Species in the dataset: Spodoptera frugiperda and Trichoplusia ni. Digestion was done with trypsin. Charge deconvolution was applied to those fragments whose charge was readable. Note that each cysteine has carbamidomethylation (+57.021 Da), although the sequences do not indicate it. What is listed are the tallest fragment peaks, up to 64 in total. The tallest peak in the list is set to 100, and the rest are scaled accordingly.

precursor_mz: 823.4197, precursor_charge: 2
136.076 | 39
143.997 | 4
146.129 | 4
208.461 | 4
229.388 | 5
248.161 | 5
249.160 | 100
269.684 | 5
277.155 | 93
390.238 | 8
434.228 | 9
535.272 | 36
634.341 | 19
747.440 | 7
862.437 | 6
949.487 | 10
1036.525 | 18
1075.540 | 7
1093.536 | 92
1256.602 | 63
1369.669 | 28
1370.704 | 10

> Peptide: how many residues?
Residues: 15.

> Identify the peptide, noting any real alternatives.
YILYGSSN[Deamidated]IVTGETK
Estimated probability: 0.95

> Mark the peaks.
[(136.076, "imm(Y)"), (248.161, "y2"), (249.160, "a2"), (277.155, "b2"), (390.238, "b3"), (434.228, "y4"), (535.272, "y5"), (634.341, "y6"), (949.487, "y9"), (1036.525, "y10"), (1093.536, "y11"), (1256.602, "y12")]

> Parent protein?
Synaptic vesicle membrane protein VAT-1 homolog-like isoform X1 (LOC118265748, A0A9R0EHE4, Spodoptera frugiperda), residues 281 to 295; it is shared, with other genes numbering 2.

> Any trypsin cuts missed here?
Count: 0.